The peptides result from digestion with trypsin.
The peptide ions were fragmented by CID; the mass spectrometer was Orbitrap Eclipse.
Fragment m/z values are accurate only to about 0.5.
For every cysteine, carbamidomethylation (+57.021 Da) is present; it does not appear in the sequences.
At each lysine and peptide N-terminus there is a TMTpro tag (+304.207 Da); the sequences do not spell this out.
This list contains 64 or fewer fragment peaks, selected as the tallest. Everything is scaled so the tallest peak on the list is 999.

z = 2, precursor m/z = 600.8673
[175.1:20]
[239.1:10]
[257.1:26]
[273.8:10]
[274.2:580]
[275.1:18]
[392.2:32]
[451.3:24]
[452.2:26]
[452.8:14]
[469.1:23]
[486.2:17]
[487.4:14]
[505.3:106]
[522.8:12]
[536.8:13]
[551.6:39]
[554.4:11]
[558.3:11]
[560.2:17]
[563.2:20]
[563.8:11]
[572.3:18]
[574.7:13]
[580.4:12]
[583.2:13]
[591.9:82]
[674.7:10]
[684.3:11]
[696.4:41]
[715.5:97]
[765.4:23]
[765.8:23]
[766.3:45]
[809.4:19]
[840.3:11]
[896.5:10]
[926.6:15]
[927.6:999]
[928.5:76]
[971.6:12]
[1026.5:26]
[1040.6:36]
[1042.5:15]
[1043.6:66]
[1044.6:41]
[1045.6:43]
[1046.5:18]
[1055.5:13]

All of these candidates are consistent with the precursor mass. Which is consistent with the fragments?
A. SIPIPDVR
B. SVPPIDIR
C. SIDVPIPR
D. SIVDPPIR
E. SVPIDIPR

The answer is SIPIPDVR, option A. Matched b and y fragment ions: 10 for A, 4 for B, 6 for C, 6 for D and 4 for E.

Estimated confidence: near certain, 99%
Assignments:
175.1: y1
257.1: y2-NH3
274.2: y2
392.2: b1
469.1: y4-NH3
505.3: b2
591.9: precursor-H2O^2
696.4: y6
715.5: b4
927.6: b6
928.5: b6 13C
1026.5: b7